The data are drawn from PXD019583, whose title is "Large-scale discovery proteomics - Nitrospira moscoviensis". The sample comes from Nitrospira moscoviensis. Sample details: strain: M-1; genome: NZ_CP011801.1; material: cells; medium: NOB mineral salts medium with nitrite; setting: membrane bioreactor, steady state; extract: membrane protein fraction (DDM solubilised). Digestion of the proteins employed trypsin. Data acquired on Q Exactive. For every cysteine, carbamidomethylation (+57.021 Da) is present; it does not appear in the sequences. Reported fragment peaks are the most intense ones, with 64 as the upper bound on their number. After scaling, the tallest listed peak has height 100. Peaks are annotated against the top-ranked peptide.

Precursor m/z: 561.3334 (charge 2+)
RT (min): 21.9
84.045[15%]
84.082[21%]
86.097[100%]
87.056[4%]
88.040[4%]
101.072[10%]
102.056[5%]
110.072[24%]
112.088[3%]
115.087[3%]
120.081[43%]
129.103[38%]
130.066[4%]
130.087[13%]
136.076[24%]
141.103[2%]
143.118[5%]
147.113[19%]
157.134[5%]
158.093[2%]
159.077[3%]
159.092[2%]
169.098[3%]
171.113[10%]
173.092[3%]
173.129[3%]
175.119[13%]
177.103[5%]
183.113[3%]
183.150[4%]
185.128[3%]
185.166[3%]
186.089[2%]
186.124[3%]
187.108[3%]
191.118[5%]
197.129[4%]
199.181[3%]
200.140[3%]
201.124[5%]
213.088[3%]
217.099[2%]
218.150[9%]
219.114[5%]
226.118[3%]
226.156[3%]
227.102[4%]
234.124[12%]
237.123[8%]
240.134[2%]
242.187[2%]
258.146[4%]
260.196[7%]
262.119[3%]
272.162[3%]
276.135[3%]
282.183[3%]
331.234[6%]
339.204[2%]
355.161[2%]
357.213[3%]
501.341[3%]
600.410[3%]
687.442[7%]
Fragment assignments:
147.113: y1
218.150: y2
331.234: y3
501.341: y5
600.410: y6
687.442: y7
171.113: b2
272.162: b3
129.103: y1-H2O
130.087: y1-NH3
200.140: y2-H2O
201.124: y2-NH3
143.118: a2
240.134: int SVA-H2O
258.146: int SVA
357.213: int SVAV
84.082: imm. K-NH3
86.097: imm. L/I
136.076: imm. Y
Proposed peptide: IGTYSVAVLAK
Match confidence: very strong
Theoretical neutral mass: 1120.6492 Da; Error: +2.7 ppm; Protein: Methylthioribose-1-phosphate isomerase (mtnA, A0A0K2GCA0); Protein positions: 248-258; Residues the ladder does not order: I1-G2, A7-V8